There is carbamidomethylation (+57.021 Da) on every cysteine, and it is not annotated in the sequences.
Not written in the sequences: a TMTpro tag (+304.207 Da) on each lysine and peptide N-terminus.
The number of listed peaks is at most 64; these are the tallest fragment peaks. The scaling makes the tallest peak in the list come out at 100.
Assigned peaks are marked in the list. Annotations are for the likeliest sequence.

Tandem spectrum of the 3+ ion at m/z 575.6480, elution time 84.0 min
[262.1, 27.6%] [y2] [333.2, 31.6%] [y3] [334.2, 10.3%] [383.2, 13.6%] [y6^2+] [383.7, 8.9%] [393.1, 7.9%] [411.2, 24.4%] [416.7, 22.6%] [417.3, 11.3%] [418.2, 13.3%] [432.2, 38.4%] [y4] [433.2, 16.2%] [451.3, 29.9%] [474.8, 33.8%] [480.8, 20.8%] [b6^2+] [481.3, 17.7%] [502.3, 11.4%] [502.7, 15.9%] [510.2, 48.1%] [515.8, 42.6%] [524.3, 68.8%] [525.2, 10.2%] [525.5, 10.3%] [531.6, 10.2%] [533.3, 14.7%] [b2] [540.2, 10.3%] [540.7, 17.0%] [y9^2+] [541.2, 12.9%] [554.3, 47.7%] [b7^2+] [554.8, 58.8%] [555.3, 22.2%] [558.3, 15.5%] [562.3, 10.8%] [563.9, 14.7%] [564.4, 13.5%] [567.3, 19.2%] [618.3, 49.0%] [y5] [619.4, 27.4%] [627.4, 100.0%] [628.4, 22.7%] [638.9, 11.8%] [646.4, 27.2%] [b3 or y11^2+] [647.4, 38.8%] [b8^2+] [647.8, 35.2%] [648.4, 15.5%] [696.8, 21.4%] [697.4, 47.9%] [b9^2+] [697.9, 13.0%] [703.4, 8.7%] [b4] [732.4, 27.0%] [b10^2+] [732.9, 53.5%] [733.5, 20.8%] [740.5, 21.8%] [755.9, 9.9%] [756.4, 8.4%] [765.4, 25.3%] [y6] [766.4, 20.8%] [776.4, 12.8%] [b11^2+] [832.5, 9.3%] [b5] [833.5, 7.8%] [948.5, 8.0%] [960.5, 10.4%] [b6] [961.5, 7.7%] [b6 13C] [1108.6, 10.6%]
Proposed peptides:
* EVLGEQFWVASR: 0.99
Modifications: only the fixed ones | Molecular formula: C73[13C]7H122N18[15N]2O22 | Precursor mass error: +0.2 ppm | Explained intensity: 32% | Backbone bonds with an ion: 10 of 11 | From protein: Alkaline phosphodiesterase I / Nucleotide pyrophosphatase (KY5_5980, A0A291QHG6) | Protein positions: 318-329 | Observed mass: 1723.922 Da

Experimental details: The sample was sourced from Streptomyces formicae. Sample conditions: material: whole-cell biomass; medium: SFM agar; time: 5 days growth. Enzyme used for proteolysis: trypsin. The instrument was Orbitrap Eclipse, and the fragmentation method was CID. MS2 resolution: low (0.5 m/z tolerance).